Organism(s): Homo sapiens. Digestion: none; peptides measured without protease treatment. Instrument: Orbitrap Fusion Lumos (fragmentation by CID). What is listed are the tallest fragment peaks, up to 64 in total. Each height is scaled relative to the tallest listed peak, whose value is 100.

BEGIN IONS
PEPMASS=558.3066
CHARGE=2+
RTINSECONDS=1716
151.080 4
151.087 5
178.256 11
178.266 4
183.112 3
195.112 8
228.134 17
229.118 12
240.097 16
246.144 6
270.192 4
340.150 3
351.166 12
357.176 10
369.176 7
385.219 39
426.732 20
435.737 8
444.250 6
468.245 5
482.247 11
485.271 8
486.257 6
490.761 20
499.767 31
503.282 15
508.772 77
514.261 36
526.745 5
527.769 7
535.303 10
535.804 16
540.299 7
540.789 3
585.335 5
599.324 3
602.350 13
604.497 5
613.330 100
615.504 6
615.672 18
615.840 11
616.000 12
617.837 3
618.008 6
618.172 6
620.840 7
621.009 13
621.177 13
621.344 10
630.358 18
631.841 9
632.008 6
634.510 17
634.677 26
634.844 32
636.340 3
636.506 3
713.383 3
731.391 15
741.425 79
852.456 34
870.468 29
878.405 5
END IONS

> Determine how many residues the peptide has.
It contains 9 residues.

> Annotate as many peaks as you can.
246.144 -> y(2) +QV; 503.282 -> y(4) +KE; 602.350 -> y(5) +V; 731.391 -> y(6) +E; 270.192 -> b(2) +RL; 385.219 -> b(3) +D; 514.261 -> b(4) +E; 613.330 -> b(5) +V; 741.425 -> b(6) +K; 870.468 -> b(7) +E; 435.737 -> b(7)++; 499.767 -> b(8)++ +Q; 228.134 -> y(2)-H2O; 229.118 -> y(2)-NH3; 357.176 -> y(3)-H2O; 485.271 -> y(4)-H2O; 486.257 -> y(4)-NH3; 713.383 -> y(6)-H2O; 852.456 -> b(7)-H2O; 426.732 -> b(7)-H2O++; 490.761 -> b(8)-H2O++; 585.335 -> a(5)

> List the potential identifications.
RLDEVKEQV - 0.99

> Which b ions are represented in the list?
b2, b3, b4, b5, b6, b7 and b8.